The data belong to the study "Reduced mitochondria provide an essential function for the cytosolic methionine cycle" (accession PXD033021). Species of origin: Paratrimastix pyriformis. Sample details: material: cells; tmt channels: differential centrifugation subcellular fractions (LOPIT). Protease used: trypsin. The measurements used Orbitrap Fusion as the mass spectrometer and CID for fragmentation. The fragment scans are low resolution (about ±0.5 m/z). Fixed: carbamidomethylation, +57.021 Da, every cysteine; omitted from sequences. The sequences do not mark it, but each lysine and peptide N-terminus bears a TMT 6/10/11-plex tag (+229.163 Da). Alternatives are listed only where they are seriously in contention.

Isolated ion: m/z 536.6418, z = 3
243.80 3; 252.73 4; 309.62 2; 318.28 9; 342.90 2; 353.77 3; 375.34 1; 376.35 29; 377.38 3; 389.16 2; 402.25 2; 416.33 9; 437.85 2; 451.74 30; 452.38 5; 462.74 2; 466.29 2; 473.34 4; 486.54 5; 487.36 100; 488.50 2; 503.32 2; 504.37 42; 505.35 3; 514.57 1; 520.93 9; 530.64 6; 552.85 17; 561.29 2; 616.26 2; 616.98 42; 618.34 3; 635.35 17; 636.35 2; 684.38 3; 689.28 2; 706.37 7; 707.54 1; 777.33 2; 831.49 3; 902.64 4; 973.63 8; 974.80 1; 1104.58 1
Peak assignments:
376.35	y1 +K
504.37	y2 +Q
252.73	y2 2+
635.35	y3 +M
318.28	y3 2+
706.37	y4 +A
353.77	y4 2+
466.29	b2 +HV
684.38	b4 +AF
342.90	b4 2+
831.49	b5 +F
416.33	b5 2+
902.64	b6 +A
451.74	b6 2+
973.63	b7 +A
487.36	b7 2+
1104.58	b8 +M
552.85	b8 2+
616.98	b9 2+ +Q
618.34	y3-NH3
530.64	p-H2O 3+
377.38	y1 M+1
505.35	y2 M+1
636.35	y3 M+1
707.54	y4 M+1
974.80	b7 M+1
Top hit: HVAFFAAMQK
Reliability: very high
Mods: only the fixed ones; Molecular formula: C70[13C]8H120N16[15N]2O16S; Backbone bonds with an ion: 7 of 9; Species: Paratrimastix pyriformis